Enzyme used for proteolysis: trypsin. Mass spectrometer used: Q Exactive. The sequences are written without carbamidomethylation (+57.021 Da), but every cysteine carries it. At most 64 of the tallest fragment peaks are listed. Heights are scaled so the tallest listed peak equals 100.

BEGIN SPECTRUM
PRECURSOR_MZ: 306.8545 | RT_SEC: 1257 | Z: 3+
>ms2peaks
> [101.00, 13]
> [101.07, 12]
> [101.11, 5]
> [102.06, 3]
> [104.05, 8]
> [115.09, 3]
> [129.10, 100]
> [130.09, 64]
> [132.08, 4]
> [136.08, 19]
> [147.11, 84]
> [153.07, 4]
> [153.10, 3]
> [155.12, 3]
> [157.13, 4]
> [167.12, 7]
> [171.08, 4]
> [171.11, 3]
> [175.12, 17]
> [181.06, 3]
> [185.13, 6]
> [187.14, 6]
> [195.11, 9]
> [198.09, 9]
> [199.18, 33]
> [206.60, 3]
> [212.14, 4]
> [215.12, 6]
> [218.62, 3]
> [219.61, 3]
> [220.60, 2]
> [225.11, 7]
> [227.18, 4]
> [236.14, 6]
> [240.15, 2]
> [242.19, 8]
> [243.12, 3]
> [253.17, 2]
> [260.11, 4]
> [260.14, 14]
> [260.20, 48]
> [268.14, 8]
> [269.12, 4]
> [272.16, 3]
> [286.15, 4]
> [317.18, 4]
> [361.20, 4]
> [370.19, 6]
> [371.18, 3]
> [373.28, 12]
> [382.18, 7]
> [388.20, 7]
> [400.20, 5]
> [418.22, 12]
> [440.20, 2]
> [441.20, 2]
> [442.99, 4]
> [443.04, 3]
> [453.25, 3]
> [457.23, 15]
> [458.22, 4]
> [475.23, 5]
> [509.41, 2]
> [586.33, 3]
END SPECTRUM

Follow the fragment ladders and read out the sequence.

Precursor m/z = 306.8545, charge = 3+, neutral mass = 917.542 Da.

y ladder, read from the C-terminal end, beginning with water plus a proton (19.018):
y1 147.11: +128.09 = K
y2 260.20: +113.09 = L/I
y3 373.28: +113.08 = L/I
Going from the last y ion to the whole peptide (MH+): 545.27 = an unresolved gap

Reading from the N-terminal end, the b series starts at a proton (1.007):
b2 260.14: +259.13 = a gap, perhaps K + M
b3 388.20: +128.06 = Q
b4 475.23: +87.03 = S

Given the precursor mass, the b ion at 475.23 and the y ion at 373.28 break bonds that are 71.05 apart: A

Result: <259.13>QSALLK, incomplete where a mass is shown. Leu and Ile weigh the same, so both are written L.

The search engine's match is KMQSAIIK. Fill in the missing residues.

- KM: calculated 259.135, observed 259.13
The peptide's calculated mass is 917.537 Da.

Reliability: 99%
Assignments: 147.11 y1+ | 260.20 y2+ | 373.28 y3+ | 187.14 y3++ | 260.14 b2+ | 388.20 b3+ | 475.23 b4+ | 129.10 y1-H2O+ | 130.09 y1-NH3+ | 242.19 y2-H2O+ | 243.12 b2-NH3+ | 370.19 b3-H2O+ | 371.18 b3-NH3+ | 457.23 b4-H2O+ | 101.11 a1+ | 157.13 AI-CO internal | 185.13 AI internal | 199.18 II-CO internal | 227.18 II internal | 260.11 MQ internal | 272.16 SAI internal | 101.07 imm. Q | 104.05 imm. M